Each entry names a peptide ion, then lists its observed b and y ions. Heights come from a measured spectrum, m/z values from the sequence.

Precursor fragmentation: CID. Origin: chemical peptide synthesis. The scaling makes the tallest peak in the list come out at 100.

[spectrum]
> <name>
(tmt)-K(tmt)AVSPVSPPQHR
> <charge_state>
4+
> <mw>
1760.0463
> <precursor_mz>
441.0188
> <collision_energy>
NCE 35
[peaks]
    [520.847, 100] <b6^2+>
    [564.363, 85] <b7^2+>
    [317.675, 79] <y5^2+>
    [422.786, 56] <b4^2+>
    [537.289, 45] <y4>
    [361.191, 39] <y6^2+>
    [634.342, 26] <y5>
    [721.374, 14] <y6>
    [529.652, 10] <b11^3+>
    [269.148, 7] <y4^2+>
    [175.119, 4] <y1>
    [379.270, 4] <b3^2+>
    [312.178, 3] <y2>
    [392.216, 3] <y11^3+>
    [329.736, 2] <b2^2+>
    [410.725, 2] <y7^2+>
    [471.313, 2] <b5^2+>
    [725.445, 2] <b10^2+>
    [294.218, 1] <b1^2+>

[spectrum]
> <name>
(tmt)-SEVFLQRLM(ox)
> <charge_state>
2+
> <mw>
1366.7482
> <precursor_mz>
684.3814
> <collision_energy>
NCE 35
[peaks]
    [545.313, 100] <b3>
    [601.858, 54] <b8^2+>
    [446.245, 26] <b2>
    [805.466, 22] <b5>
    [692.382, 19] <b4>
    [922.518, 19] <y7>
    [823.449, 17] <y6>
    [933.524, 16] <b6>
    [676.381, 12] <y5>
    [1051.560, 7] <y8>
    [563.297, 6] <y4>
    [317.202, 5] <b1>
    [279.137, 3] <y2>
    [1202.709, 3] <b8>
    [435.238, 2] <y3>

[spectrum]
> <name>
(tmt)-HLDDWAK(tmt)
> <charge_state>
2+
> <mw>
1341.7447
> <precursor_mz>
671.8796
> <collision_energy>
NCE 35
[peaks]
    [633.392, 100] <y3>
    [710.367, 88] <b4>
    [595.340, 74] <b3>
    [748.419, 59] <y4>
    [976.530, 31] <y6>
    [376.276, 24] <y1>
    [863.446, 24] <y5>
    [367.229, 23] <b1>
    [447.313, 13] <y2>
    [480.313, 12] <b2>
    [967.484, 11] <b6>
    [896.446, 8] <b5>
    [448.727, 4] <b5^2+>
    [432.227, 3] <y5^2+>
    [484.245, 2] <b6^2+>
    [355.687, 1] <b4^2+>

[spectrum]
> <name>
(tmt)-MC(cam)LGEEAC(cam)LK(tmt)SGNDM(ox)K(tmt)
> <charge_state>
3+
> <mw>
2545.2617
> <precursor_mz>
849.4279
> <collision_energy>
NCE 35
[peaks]
    [1012.486, 100] <b14^2+>
    [1013.521, 21] <y14^2+>
    [523.311, 14] <y2>
    [799.426, 7] <y10^2+>
    [820.389, 7] <b5>
    [825.924, 7] <b10^2+>
    [896.435, 7] <y6>
    [949.432, 7] <b6>
    [1093.536, 7] <y15^2+>

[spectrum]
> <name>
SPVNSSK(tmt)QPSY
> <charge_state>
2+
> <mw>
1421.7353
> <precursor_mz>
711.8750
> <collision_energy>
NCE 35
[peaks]
    [1057.584, 100] <b8>
    [621.338, 76] <b10^2+>
    [366.166, 52] <y3>
    [929.525, 36] <b7>
    [529.296, 18] <b8^2+>
    [851.482, 17] <y5>
    [570.298, 16] <y8^2+>
    [938.514, 16] <y6>
    [1025.547, 16] <y7>
    [1139.589, 15] <y8>
    [494.225, 14] <y4>
    [668.359, 14] <y10^2+>
    [269.113, 11] <y2>
    [619.833, 9] <y9^2+>
    [513.277, 8] <y7^2+>
    [572.267, 8] <b6>
    [577.822, 8] <b9^2+>
    [485.235, 7] <b5>
    [398.203, 6] <b4>
    [284.160, 4] <b3>
    [465.266, 3] <b7^2+>
    [469.761, 3] <y6^2+>
    [426.245, 2] <y5^2+>
    [1238.658, 2] <y9>

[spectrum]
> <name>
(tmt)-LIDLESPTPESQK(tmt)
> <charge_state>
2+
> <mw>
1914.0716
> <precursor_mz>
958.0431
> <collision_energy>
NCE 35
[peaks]
    [571.365, 100] <b3>
    [813.492, 72] <b5>
    [1015.562, 66] <y7>
    [1102.594, 61] <y8>
    [1344.721, 57] <y10>
    [900.524, 51] <b6>
    [817.462, 49] <y5>
    [591.366, 26] <y3>
    [684.449, 24] <b4>
    [1231.637, 20] <y9>
    [1098.624, 17] <b8>
    [1459.748, 17] <y11>
    [343.254, 16] <b1>
    [456.338, 16] <b2>
    [376.276, 11] <y1>
    [1324.720, 11] <b10>
    [1572.832, 11] <y12>
    [918.509, 7] <y6>
    [504.334, 5] <y2>
    [997.577, 5] <b7>
    [1539.810, 5] <b12>
    [786.920, 3] <y12^2+>
    [720.409, 2] <y4>
    [1411.752, 2] <b11>

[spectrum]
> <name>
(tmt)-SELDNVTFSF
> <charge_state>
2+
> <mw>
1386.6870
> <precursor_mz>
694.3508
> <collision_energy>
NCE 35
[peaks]
    [559.329, 100] <b3>
    [887.467, 48] <b6>
    [1135.583, 39] <b8>
    [988.515, 22] <b7>
    [501.234, 21] <y4>
    [253.118, 18] <y2>
    [400.187, 8] <y3>
    [788.399, 3] <b5>
    [600.303, 2] <y5>
    [674.356, 2] <b4>

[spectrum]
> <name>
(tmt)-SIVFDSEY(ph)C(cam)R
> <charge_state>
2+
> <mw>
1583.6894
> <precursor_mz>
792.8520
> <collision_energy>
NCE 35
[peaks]
    [529.355, 100] <b3>
    [430.286, 77] <b2>
    [1056.349, 61] <y7>
    [676.423, 59] <b4>
    [578.179, 51] <y3>
    [1155.418, 46] <y8>
    [317.202, 43] <b1>
    [1007.525, 39] <b7>
    [909.281, 33] <y6>
    [1268.502, 18] <y9>
    [878.482, 17] <b6>
    [1250.554, 15] <b8>
    [1410.585, 14] <b9>
    [707.222, 12] <y4>
    [528.678, 7] <y7^2+>
    [794.254, 6] <y5>
    [335.150, 5] <y2>
    [634.755, 1] <y9^2+>

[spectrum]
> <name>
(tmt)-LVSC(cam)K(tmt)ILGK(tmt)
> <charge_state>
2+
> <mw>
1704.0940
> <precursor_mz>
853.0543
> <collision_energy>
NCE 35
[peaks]
    [1263.786, 100] <y7>
    [433.297, 79] <y2>
    [1272.811, 72] <b7>
    [1159.727, 71] <b6>
    [681.931, 68] <y8^2+>
    [546.381, 64] <y3>
    [1362.854, 62] <y8>
    [1046.643, 58] <b5>
    [343.254, 52] <b1>
    [632.397, 51] <y7^2+>
    [442.323, 47] <b2>
    [659.465, 44] <y4>
    [636.909, 41] <b7^2+>
    [376.276, 36] <y1>
    [580.367, 35] <b6^2+>
    [1329.833, 35] <b8>
    [1016.723, 29] <y5>
    [1176.754, 27] <y6>
    [529.355, 22] <b3>
    [523.825, 20] <b5^2+>
    [588.881, 20] <y6^2+>
    [665.420, 16] <b8^2+>
    [689.385, 11] <b4>
    [508.865, 8] <y5^2+>

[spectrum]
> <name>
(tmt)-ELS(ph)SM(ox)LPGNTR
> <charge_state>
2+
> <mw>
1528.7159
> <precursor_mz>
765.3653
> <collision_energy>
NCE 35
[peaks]
    [544.284, 100] <y5>
    [986.447, 48] <b6>
    [657.368, 44] <y6>
    [891.435, 39] <y8>
    [359.213, 26] <b1>
    [726.327, 22] <b4>
    [472.297, 17] <b2>
    [873.363, 13] <b5>
    [1355.612, 12] <b10>
    [1171.518, 11] <y10>
    [1058.434, 10] <y9>
    [402.705, 9] <y7^2+>
    [586.263, 9] <y10^2+>
    [639.295, 9] <b3>
    [446.221, 8] <y8^2+>
    [447.231, 8] <y4>
    [804.403, 8] <y7>
    [1083.500, 8] <b7>
    [529.720, 6] <y9^2+>
    [272.646, 5] <y5^2+>
    [276.167, 4] <y2>
    [1140.521, 3] <b8>
    [1254.564, 3] <b9>
    [329.188, 2] <y6^2+>
    [390.210, 2] <y3>

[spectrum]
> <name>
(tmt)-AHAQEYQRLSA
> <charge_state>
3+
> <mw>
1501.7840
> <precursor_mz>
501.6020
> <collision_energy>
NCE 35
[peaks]
    [438.266, 100] <b2>
    [319.185, 87] <b4^2+>
    [737.394, 63] <y6>
    [383.706, 61] <b5^2+>
    [866.437, 58] <y7>
    [574.331, 39] <y5>
    [509.303, 37] <b3>
    [465.238, 36] <b6^2+>
    [663.859, 34] <b9^2+>
    [219.637, 20] <b2^2+>
    [446.272, 20] <y4>
    [607.317, 16] <b8^2+>
    [707.375, 14] <b10^2+>
    [369.201, 13] <y6^2+>
    [433.722, 12] <y7^2+>
    [301.207, 11] <b1>
    [255.155, 10] <b3^2+>
    [637.362, 8] <b4>
    [529.267, 7] <b7^2+>
    [766.405, 6] <b5>
    [994.495, 6] <y8>
    [177.087, 5] <y2>
    [533.270, 5] <y9^2+>
    [601.799, 2] <y10^2+>

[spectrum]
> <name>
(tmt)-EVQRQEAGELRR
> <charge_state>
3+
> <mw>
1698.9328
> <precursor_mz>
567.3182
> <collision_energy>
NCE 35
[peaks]
    [763.418, 100] <b11^2+>
    [742.441, 50] <b4>
    [628.825, 32] <b9^2+>
    [500.275, 26] <b6^2+>
    [175.119, 18] <y1>
    [371.724, 12] <b4^2+>
    [535.793, 12] <b7^2+>
    [685.367, 12] <b10^2+>
    [557.807, 9] <y9^2+>
    [351.206, 6] <y6^2+>
    [359.213, 6] <b1>
    [435.753, 6] <b5^2+>
    [444.304, 6] <y3>
    [701.405, 6] <y6>
    [458.281, 3] <b2>
    [586.340, 3] <b3>
    [671.371, 3] <y11^2+>

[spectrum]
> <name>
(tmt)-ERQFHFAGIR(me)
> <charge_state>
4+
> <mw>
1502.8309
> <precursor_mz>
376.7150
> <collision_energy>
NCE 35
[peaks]
    [464.254, 100] <b5^2+>
    [359.240, 60] <y3>
    [430.277, 29] <y4>
    [289.176, 10] <y5^2+>
    [309.838, 9] <b5^3+>
    [431.240, 8] <y7^2+>
    [537.788, 7] <b6^2+>
    [395.724, 4] <b4^2+>
    [577.346, 4] <y5>
    [189.135, 2] <y1>
    [302.219, 2] <y2>
    [358.861, 2] <b6^3+>
    [258.161, 1] <b2^2+>
    [322.190, 1] <b3^2+>
    [401.547, 1] <b8^3+>

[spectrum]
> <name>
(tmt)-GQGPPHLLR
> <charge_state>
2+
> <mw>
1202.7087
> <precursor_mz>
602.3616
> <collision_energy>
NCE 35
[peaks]
    [402.222, 100] <b6^2+>
    [458.764, 61] <b7^2+>
    [472.272, 59] <b3>
    [459.269, 56] <y8^2+>
    [1029.604, 48] <b8>
    [515.306, 42] <b8^2+>
    [789.473, 42] <y7>
    [415.250, 36] <b2>
    [732.452, 33] <y6>
    [916.520, 28] <b7>
    [803.436, 27] <b6>
    [917.532, 26] <y8>
    [569.324, 19] <b4>
    [175.119, 17] <y1>
    [287.192, 17] <b1>
    [538.346, 10] <y4>
    [288.203, 9] <y2>
    [401.287, 8] <y3>
    [635.399, 6] <y5>
    [395.240, 3] <y7^2+>
    [366.729, 2] <y6^2+>
    [666.377, 2] <b5>
    [318.203, 1] <y5^2+>